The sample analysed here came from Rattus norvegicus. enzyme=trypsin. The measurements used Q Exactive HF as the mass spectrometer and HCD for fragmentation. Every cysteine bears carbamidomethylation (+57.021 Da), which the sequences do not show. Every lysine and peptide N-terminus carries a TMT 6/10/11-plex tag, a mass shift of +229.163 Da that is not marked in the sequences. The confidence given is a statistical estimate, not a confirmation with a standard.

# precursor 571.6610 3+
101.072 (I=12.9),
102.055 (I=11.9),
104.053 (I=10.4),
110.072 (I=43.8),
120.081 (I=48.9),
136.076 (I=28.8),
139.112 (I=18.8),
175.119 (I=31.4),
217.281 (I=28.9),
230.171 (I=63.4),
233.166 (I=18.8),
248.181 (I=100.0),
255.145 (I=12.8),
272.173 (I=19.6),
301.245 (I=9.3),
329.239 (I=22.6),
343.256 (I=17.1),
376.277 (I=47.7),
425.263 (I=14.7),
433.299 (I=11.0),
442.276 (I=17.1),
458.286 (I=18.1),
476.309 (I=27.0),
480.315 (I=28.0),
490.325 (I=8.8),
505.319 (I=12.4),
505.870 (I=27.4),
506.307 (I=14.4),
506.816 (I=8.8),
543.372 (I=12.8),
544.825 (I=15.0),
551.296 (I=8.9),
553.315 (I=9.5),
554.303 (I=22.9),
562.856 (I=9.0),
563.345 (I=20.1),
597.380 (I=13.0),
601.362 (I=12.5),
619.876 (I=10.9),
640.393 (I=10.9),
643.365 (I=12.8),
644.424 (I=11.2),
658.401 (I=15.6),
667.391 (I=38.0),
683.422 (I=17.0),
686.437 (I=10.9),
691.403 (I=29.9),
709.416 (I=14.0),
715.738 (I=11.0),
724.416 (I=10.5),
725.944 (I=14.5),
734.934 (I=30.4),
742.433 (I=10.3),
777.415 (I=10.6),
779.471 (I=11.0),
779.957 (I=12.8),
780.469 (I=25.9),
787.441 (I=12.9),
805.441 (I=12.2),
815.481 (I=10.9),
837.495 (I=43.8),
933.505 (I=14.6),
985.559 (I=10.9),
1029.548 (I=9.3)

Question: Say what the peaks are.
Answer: 175.119 y1+ +R, 425.263 y3+ +HL, 554.303 y4+ +E, 667.391 y5+ +L, 780.469 y6+ +L, 837.495 y7+ +G, 329.239 b1+ +V, 476.309 b2+ +F, 563.345 b3+ +S, 691.403 b4+ +Q, 805.441 b5+ +N, 933.505 b7+ +AG, 787.441 b5-H2O+, 1029.548 b8-NH3+, 301.245 a1+, 101.072 Imm-Q, 102.055 Imm-E, 110.072 Imm-H, 120.081 Imm-F, 230.171 intact tag

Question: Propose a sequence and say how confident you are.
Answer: VFSQNAGLLEHLR
Assignment confidence: very strong

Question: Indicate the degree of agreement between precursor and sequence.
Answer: m/z calculated: 571.6597. Resulting error: +2.3 ppm.

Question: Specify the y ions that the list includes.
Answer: y1, y3, y4, y5, y6 and y7.

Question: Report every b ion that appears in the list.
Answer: b1, b2, b3, b4, b5 and b7.